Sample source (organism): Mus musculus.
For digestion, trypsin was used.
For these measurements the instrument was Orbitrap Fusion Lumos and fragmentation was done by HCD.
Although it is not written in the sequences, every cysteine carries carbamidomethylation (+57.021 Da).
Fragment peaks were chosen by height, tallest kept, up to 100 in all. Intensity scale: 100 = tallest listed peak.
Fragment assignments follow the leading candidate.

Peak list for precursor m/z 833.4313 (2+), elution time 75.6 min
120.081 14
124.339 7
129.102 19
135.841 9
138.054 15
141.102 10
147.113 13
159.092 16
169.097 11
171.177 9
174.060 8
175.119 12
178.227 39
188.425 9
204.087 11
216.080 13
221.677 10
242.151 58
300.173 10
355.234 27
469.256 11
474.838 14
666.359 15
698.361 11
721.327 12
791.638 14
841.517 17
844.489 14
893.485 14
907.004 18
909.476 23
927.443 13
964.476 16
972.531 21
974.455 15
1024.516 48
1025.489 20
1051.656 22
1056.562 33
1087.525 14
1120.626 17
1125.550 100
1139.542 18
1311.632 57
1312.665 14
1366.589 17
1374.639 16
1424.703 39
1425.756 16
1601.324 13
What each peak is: y1 +R 175.119; y6 666.359; y9 +GSV 909.476; y10 +N[Deamidated] 1024.516; y11 +T 1125.550; y12 +W 1311.632; y13 +L 1424.703; b2 +LQ 242.151; b3 +L 355.234; immonium W 159.092
Likeliest peptide: LQLWTN[Deamidated]GSVAYSVAR (high)
Chemical formula: C75H116N20O23 | Precursor mass error: -2.5 ppm | Bonds covered: 7 of 14 | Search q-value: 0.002 | Protein match: Monocarboxylate transporter 12 (Slc16a12, Q8BGC3) | Location: 452-466 | Organism: Mus musculus | Precursor neutral mass: 1664.848 Da